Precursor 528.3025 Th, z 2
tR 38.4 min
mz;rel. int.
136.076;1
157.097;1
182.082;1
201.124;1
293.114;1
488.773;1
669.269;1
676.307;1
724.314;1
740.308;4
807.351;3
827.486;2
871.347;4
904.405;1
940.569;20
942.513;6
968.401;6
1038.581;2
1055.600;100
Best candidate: DLRQRPASL
Conf.: fairly confident, 90%
PTMs: none
Chemical formula: C44H78N16O14
Calculated mass: 1054.5883 Da
Precursor mass error: +2.0 ppm
Matched intensity: 78%
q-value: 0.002
Protein: Ribosomal RNA-processing protein 8 (RRP8, O43159)
Protein's organism: Homo sapiens
Explained peaks: 1055.600 (prec), 940.569 (y8), 827.486 (y7), 201.124 (a2)
Looks chimeric with: SPMAERSM[Oxidation]M, 2+, precursor 528.22. Ions: 669.269 (y5), 740.308 (y6), 871.347 (y7), 968.401 (y8)

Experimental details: In terms of species, the sample is from Homo sapiens. Recorded for this sample: material: primary tumor tissue (colon); clinical group: colorectal adenocarcinoma; extract: HLA class I peptides (W6/32 immunoprecipitation). No protease was added before measurement. The mass spectrometer was Orbitrap Ascend.